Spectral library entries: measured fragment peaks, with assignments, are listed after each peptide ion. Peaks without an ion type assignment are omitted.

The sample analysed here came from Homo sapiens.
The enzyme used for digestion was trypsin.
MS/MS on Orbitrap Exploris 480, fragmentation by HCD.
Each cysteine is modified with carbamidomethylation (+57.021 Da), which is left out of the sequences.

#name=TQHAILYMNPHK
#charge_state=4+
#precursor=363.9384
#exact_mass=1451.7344
Peak m/z Relative annotation
1 110.070 289 Imm-H
2 129.101 157 y1-H2O
3 130.085 92 y1-NH3
4 136.075 999 Imm-Y
5 147.112 99 y1
6 191.115 62 y3²⁺
7 207.122 34 internal PH-CO
8 209.103 71 internal HA
9 235.117 200 internal PH
10 246.089 36 internal MN
11 249.159 84 internal LY-CO
12 266.125 32 internal QH
13 266.158 105 y2-H2O
14 277.153 37 internal LY
15 284.169 198 y2
16 322.188 37 internal HAI
17 337.160 47 internal QHA
18 349.159 80 b3-H2O
19 367.170 150 b3
20 381.222 306 y3
21 395.185 36 y6²⁺
22 420.195 52 b4-H2O
23 438.204 89 b4
24 450.242 45 internal QHAI
25 478.236 93 y4-NH3
26 495.262 81 y4
27 551.290 118 b5
28 609.281 35 y5-NH3
29 626.304 192 y5
30 646.366 35 b6-H2O
31 664.374 65 b6
32 789.363 107 y6
Probability correct: 0.99

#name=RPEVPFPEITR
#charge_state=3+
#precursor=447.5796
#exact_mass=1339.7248
Peak m/z Relative annotation
1 112.086 14 Imm-R-NH3
2 120.080 75 Imm-F
3 157.108 12 y1-H2O
4 158.092 23 y1-NH3
5 175.118 150 y1
6 187.143 18 internal IT-CO
7 199.106 75 internal PE-CO
8 215.139 20 internal IT
9 217.133 60 internal PF-CO
10 227.101 134 internal PE
11 237.133 17 b2-NH3
12 241.638 19 b4²⁺
13 245.126 16 internal PF
14 254.159 27 b2
15 259.138 44 y2-NH3
16 276.165 48 y2
17 290.164 25 b5²⁺
18 299.170 16 y5-H2O²⁺
19 308.175 261 y5²⁺
20 340.186 35 internal PEI
21 365.191 13 b3-H2O
22 366.174 15 b3-NH3
23 383.201 234 b3
24 389.248 195 y3
25 454.274 156 a4
26 482.269 999 b4
27 500.284 31 y4-H2O
28 518.290 235 y4
29 579.325 31 b5
30 597.328 21 y5-H2O
31 615.342 730 y5
32 698.394 205 a6
33 726.387 161 b6
34 762.407 37 y6
35 859.456 20 y7
Probability correct: 0.99

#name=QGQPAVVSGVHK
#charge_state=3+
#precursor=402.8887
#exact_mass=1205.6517
Peak m/z Relative annotation
1 110.071 904 Imm-H
2 129.102 631 y1-H2O
3 130.085 275 y1-NH3
4 141.101 260 internal PA-CO
5 147.112 354 y1
6 157.095 119 internal GV
7 158.091 121 a2
8 169.059 183 b2-NH3
9 169.096 406 internal PA
10 186.086 374 b2
11 226.115 120 internal QP
12 237.132 118 internal VH
13 266.159 446 y2-H2O
14 268.164 196 internal PAV
15 284.170 923 y2
16 296.132 423 b3-H2O
17 297.117 464 b3-NH3
18 314.144 437 b3
19 381.186 226 internal SGVH
20 394.169 245 b4-NH3
21 411.196 230 b4
22 440.259 241 y4
23 447.257 119 y9²⁺
24 464.223 288 b5-H2O
25 465.208 196 b5-NH3
26 482.233 325 b5
27 527.290 999 y5
28 553.306 167 a6
29 581.295 155 b6
30 626.360 630 y6
31 725.427 267 y7
Probability correct: 0.99